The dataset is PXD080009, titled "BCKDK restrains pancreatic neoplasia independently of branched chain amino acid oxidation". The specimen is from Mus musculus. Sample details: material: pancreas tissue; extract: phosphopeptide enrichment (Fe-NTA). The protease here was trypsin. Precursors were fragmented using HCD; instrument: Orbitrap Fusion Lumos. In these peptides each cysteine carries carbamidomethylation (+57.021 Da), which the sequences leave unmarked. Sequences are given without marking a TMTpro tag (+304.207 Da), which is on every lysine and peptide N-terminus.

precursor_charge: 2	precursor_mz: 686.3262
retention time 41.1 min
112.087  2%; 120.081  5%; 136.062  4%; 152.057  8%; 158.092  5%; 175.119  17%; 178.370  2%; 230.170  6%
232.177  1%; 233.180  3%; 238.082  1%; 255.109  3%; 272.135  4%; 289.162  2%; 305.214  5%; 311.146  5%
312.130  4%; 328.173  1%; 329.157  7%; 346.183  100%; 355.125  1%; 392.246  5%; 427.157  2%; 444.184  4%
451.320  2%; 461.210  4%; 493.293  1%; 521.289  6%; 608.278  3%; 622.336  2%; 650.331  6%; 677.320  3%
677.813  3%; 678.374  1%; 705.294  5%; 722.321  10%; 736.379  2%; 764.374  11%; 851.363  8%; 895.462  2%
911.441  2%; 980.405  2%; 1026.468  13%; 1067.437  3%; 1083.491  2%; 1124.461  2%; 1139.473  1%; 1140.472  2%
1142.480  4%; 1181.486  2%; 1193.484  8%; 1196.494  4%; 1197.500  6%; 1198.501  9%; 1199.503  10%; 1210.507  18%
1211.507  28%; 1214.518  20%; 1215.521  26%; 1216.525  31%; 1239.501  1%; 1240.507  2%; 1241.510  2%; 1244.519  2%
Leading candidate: SEENFDGNR, almost certain, 99%
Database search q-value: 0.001
Source protein: Carboxypeptidase B (Cpb1, B2RS76)
Stretches of unproven order: none
Annotation: 346.18 = y3 | 175.12 = y1 | 1026.47 = b6 | 764.37 = b4 | 722.32 = y6 | 851.36 = y7 | 329.16 = y3-NH3 | 521.29 = b2 | 650.33 = b3 | 120.08 = imm F | 305.21 = whole tag | 705.29 = y6-NH3 | 158.09 = y1-NH3 | 392.25 = b1 | 461.21 = y4 | 272.14 = y2-NH3 | 444.18 = y4-NH3 | 608.28 = y5 | 677.32 = p-H2O++ | 677.81 = p-NH3++ | 980.41 = y8 | 911.44 = b5 | 622.34 = a3 | 289.16 = y2 | 112.09 = imm R-NH3 | 736.38 = a4 | 1083.49 = b7 | 493.29 = a2 | 328.17 = y3-H2O